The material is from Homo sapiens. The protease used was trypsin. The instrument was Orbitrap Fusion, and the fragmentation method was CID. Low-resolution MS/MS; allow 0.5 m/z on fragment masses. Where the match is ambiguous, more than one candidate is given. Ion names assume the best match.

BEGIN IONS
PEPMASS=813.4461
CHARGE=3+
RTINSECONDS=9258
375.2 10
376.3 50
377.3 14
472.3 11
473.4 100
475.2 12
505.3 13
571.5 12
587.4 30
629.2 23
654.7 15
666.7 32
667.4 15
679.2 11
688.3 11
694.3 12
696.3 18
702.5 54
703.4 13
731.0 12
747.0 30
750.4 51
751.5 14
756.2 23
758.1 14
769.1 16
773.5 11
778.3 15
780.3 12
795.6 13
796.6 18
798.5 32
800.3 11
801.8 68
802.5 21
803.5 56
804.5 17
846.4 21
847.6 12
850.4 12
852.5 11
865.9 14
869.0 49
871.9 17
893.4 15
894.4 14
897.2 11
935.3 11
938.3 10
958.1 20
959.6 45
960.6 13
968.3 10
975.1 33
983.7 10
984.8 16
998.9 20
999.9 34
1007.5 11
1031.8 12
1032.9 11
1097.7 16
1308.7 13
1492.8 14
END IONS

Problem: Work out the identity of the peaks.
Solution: {"y(1) +K[+229.1629]": 376.3, "y(2) +P": 473.4, "y(3) +N": 587.4, "y(4) +D": 702.5, "y(15)++": 975.1, "y(16)++ +L": 1031.8, "b(5)": 846.4, "b(6) +I": 959.6, "b(9) +SDF": 1308.7, "b(11)++ +DS": 756.2, "b(13)++ +LL": 869.0, "b(15)++ +DN": 983.7, "y(5)-NH3": 798.5, "b(2)-H2O": 472.3, "b(11)-H2O": 1492.8, "b(11)-H2O++": 747.0, "b(12)-H2O++": 803.5, "y(4) iso1": 703.4, "b(5) iso1": 847.6, "b(6) iso1": 960.6}

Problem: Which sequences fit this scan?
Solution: [+229.1629]-FLNEIISDFDSLLDNPK[+229.1629] (99%)

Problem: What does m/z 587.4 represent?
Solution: You are looking at y(3) at m/z 587.4, which corresponds to the last 3 residues (NPK), charge 1+.